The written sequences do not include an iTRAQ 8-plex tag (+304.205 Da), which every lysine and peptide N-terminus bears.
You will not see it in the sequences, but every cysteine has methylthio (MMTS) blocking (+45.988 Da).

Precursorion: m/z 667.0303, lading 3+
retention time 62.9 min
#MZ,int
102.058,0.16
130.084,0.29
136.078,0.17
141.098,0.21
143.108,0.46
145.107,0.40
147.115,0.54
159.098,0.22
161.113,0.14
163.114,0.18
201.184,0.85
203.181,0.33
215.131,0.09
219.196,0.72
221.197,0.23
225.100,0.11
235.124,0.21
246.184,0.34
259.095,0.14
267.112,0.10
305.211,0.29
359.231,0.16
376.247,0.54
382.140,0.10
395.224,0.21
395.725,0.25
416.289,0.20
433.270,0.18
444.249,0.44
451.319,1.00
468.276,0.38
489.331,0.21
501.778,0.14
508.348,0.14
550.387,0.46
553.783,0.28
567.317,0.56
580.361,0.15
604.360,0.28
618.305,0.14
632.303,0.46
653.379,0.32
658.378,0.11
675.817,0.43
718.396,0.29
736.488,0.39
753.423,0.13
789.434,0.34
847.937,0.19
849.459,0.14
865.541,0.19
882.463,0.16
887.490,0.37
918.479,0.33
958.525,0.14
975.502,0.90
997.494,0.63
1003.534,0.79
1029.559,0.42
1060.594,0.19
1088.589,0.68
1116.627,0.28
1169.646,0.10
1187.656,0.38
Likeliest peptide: YVWEDHESVVK (99%)
Modified residues: only the fixed ones
Elemental formula: C78[13C]14H139N21[15N]2O26
Mass error: +0.9 ppm
Precursor neutral mass: 1998.069 Da
Interpreted peaks: y1 (451.319); b5 (997.494); y2 (550.387); b7^2+ (632.303); b8^2+ (675.817); y4 (736.488); b1 (468.276); tag ion (305.211); y5^2+ (433.270); immonium Y (136.078); b4 (882.463); b3 (753.423)

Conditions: The study's record names Lupinus albus and Lupinus mutabilis. Experimental condition: material: embryonic axes; time: 96 h in vitro culture; medium: Heller medium. Digestion: trypsin. MS/MS acquired on Q Exactive.